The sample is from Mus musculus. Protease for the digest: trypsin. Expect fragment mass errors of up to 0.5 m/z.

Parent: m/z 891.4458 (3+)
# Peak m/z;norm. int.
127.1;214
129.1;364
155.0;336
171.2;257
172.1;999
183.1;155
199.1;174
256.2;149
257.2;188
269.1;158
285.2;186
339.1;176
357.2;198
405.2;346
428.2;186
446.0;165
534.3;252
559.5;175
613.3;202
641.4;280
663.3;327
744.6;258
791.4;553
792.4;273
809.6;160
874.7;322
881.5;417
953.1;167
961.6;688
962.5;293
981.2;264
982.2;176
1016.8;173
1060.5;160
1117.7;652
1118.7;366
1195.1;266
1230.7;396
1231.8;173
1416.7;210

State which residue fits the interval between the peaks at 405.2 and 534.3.
Taking the difference yields 129.1, in agreement with glutamate (E), residue mass 129.0.

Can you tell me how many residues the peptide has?
Residues: 27.

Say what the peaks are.
* 405.2 = y3
* 534.3 = y4
* 663.3 = y5
* 791.4 = y6
* 446.0 = y7^2+
* 961.6 = y8
* 1060.5 = y9
* 1117.7 = y10
* 559.5 = y10^2+
* 1230.7 = y11
* 1416.7 = y13
* 744.6 = y14^2+
* 874.7 = y16^2+
* 981.2 = y19^2+
* 1016.8 = y20^2+
* 172.1 = b2
* 285.2 = b3
* 641.4 = b7
* 155.0 = b2-NH3
* 257.2 = a3
* 613.3 = a7
* 792.4 = y6 isotope
* 962.5 = y8 isotope
* 1118.7 = y10 isotope
* 1231.8 = y11 isotope

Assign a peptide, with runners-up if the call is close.
#1 GNLPTGTAGGVMEAGELGVAVKEETRE [99%]